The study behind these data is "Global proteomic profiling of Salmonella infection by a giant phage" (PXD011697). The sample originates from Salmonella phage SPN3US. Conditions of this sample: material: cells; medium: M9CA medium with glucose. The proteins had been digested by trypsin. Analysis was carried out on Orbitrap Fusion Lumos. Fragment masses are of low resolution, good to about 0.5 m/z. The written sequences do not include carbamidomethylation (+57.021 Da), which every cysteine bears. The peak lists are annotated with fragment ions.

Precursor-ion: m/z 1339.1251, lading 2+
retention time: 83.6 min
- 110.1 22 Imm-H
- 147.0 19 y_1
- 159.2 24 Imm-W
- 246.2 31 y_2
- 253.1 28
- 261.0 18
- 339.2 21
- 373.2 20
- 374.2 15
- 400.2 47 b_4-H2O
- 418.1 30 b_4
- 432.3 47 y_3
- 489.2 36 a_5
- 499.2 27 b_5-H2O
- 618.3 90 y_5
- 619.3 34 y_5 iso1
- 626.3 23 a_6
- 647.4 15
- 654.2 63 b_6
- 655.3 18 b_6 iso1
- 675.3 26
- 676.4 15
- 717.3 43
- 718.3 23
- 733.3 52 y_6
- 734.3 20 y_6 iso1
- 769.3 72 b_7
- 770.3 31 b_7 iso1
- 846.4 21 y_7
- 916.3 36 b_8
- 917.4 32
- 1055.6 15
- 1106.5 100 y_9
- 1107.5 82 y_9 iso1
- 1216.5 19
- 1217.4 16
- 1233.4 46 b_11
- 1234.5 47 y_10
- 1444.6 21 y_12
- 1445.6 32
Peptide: NSDTVHDFTTDPIQPYIDGEWVK (near certain)
Mods: none
Formula: C120H173N29O41
Calculated mass: 2676.2344 Da
Explained intensity: 75%
Backbone bonds with an ion: 13 of 22
Neutral mass: 2676.236 Da